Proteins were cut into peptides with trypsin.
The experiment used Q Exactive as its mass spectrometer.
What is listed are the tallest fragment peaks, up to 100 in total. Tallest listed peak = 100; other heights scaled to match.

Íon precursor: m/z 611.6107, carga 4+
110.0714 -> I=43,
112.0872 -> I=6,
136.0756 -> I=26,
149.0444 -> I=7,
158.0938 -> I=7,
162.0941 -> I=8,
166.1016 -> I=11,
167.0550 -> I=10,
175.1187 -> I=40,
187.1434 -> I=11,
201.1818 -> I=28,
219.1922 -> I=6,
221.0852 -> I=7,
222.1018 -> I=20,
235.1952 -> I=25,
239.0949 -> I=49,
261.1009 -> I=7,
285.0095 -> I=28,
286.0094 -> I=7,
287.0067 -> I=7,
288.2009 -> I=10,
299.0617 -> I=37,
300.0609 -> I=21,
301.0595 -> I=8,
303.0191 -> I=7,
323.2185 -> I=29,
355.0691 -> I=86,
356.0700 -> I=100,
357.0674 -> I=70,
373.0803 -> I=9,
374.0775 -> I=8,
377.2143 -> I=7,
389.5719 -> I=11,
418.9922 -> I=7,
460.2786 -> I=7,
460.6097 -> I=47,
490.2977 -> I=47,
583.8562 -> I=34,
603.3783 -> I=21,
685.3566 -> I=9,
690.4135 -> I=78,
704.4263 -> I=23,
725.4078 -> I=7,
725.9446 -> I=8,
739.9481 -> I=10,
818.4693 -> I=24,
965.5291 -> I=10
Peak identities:
175.12 → y1
377.21 → y3
490.30 → y4
603.38 → y5
704.43 → y6
818.47 → y7
965.53 → y8
583.86 → b5++
389.57 → b5+++
690.41 → b7++
460.61 → b7+++
739.95 → b8++
158.09 → y1-NH3
112.09 → imm(R-NH3)
ID: (+304.21)-RK(+304.21)GTDVNVFNTILTTR (99%)
Molecular formula: C93[13C]14H183N31[15N]2O31
Mass error: -1.3 ppm
Order not shown by the fragments: R1-D5, V6-N7